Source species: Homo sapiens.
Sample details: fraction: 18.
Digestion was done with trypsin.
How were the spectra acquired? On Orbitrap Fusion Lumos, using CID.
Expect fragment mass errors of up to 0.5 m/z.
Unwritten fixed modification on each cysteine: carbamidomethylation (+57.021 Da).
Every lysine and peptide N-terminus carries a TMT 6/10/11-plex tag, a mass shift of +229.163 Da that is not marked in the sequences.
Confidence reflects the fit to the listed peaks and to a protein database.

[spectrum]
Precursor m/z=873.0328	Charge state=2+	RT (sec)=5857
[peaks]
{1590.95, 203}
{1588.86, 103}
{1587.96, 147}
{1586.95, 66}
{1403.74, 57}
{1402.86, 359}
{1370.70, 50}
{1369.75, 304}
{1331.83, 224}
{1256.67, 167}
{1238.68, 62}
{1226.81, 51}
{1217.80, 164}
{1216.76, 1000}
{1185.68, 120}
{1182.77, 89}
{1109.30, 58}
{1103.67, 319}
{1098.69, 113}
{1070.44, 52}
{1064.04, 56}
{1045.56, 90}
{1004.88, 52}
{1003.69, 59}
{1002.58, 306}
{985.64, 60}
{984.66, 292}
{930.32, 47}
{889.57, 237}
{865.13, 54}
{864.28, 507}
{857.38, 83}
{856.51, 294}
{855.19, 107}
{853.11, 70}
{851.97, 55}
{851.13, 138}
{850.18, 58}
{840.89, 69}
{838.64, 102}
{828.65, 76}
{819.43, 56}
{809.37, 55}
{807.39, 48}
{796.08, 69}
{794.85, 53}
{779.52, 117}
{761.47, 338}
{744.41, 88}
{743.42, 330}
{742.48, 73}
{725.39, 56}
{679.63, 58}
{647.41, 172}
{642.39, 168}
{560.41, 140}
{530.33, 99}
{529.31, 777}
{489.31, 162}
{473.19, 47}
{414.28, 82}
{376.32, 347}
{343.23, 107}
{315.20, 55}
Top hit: IADLTLQNSAIK (firm, 99%)
Elemental formula: C72[13C]8H139N17[15N]2O23
Calculated mass: 1744.0500 Da
Precursor mass error: +0.6 ppm
Protein's organism: Homo sapiens
Observed mass: 1744.051 Da
Peak annotations: 1216.76 (y9+), 529.31 (b3+), 864.28 (precursor-H2O++), 1402.86 (y11+), 376.32 (y1+), 761.47 (y5+), 743.42 (b5+), 1103.67 (y8+), 1002.58 (y7+), 1369.75 (b11+), 856.51 (b6+), 984.66 (b7+), 889.57 (y6+), 1331.83 (y10+), 647.41 (y4+), 642.39 (b4+), 1256.67 (b10+), 1217.80 (y9+ isotope), 489.31 (y2+), 560.41 (y3+), 1185.68 (b9+), 1098.69 (b8+), 343.23 (b1+), 838.64 (b6-H2O+), 530.33 (b3+ isotope), 857.38 (b6+ isotope), 414.28 (b2+), 1238.68 (b10-H2O+), 1003.69 (y7+ isotope), 1403.74 (y11+ isotope), 725.39 (b5-H2O+), 315.20 (a1+), 1370.70 (b11+ isotope)